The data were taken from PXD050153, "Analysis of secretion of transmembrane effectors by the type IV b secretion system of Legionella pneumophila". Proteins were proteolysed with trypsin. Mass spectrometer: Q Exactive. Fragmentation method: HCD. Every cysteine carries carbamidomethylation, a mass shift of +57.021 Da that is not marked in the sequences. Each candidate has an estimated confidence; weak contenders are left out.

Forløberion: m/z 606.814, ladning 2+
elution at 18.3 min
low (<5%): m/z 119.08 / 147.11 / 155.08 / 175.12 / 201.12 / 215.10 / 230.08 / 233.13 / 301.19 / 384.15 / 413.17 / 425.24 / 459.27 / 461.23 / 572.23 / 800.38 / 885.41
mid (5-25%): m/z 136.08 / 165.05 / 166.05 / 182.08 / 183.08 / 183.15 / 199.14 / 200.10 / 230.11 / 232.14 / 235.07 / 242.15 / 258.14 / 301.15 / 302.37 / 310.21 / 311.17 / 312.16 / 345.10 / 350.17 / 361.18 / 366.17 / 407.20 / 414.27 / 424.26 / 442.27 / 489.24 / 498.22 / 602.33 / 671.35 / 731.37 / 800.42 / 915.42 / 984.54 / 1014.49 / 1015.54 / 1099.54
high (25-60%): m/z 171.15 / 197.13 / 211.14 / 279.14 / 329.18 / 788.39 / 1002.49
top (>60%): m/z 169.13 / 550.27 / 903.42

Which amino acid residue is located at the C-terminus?
R, that is, arginine.

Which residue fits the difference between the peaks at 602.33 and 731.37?
The residue mass of glutamate (E) is 129.04, which matches the gap of 129.04.

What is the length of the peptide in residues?
11 residues in total.

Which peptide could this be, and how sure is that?
IPVDGEIQEGR 99%

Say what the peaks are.
y1	175.12
y2	232.14
y3	361.18
y4	489.24
y5	602.33
y6	731.37
y7	788.39
y8	903.42
y9	1002.49
y10	1099.54
y10(2+)	550.27
b2	211.14
b3	310.21
b4	425.24
y8-18	885.41
a2	183.15
int(PV-28)	169.13
int(PV)	197.13
int(VD)	215.10
int(IQ)	242.15
int(PVD)	312.16
int(PVDGE)	498.22

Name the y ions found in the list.
y1, y2, y3, y4, y5, y6, y7, y8, y9 and y10.

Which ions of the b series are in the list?
b2, b3 and b4.

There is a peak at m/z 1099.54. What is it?
That's y10 at m/z 1099.54, in other words the last 10 residues (PVDGEIQEGR), charge 1+.

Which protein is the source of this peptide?
Copper-translocating P-type ATPase (JBJ86_02735, A0AAN5PH97), residues 256 to 266.